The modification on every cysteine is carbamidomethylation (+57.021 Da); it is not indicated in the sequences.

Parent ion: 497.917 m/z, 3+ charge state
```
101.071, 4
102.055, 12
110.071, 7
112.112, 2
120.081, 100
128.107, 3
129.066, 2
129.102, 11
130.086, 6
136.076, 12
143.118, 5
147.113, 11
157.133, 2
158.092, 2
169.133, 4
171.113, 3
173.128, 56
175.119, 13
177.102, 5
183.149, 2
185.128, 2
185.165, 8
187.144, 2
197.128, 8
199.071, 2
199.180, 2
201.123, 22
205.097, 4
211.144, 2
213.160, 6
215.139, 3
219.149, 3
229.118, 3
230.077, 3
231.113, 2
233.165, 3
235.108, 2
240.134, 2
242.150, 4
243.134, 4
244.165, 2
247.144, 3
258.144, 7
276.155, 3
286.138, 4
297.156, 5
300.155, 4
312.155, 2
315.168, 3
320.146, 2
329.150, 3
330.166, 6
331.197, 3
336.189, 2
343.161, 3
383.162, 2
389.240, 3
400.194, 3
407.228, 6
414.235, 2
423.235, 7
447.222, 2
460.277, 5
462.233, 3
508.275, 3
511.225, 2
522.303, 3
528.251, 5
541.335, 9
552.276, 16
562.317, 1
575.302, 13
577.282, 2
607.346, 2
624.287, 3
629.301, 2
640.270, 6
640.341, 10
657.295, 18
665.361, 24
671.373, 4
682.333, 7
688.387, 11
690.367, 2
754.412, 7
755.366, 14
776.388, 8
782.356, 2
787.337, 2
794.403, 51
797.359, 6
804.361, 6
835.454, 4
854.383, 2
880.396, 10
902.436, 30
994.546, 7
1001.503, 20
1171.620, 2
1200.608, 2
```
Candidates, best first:
1. QRDQEFLDAIEK, 0.99
PTMs: none
Monoisotopic mass: 1490.7365 Da
Intensity explained: 33%
Neutral mass: 1490.729 Da
Order not fixed by the main ion series: Q1-D3
Assigned peaks: y1 = 147.113, y2 = 276.155, y3 = 389.240, y4 = 460.277, y5 = 575.302, y6 = 688.387, y7 = 835.454, b3 = 400.194, b4 = 528.251, b5 = 657.295, b5²⁺ = 329.150, b6 = 804.361, y1-H2O = 129.102, y1-NH3 = 130.086, y2-H2O = 258.144, b4-NH3 = 511.225, b5-NH3 = 640.270, b5-H2O²⁺ = 320.146, b6-NH3 = 787.337, a1 = 101.071, a5 = 629.301, int LDA = 300.155, int FLDA = 447.222, imm(E) = 102.055, imm(F) = 120.081

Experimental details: This sample is of Nicotiana benthamiana origin. Recorded for this sample: material: leaf nuclear fractions and isolated Cajal bodies; extract: fluorescence-activated sorted nuclei and particles, crosslink reversed; method: label-free, Orbitrap Exploris 480, top20 HCD; pooled peak list. The enzyme used for digestion was trypsin. The peak lists were processed by MaxQuant, which moves fragments of known charge to their 1+ m/z.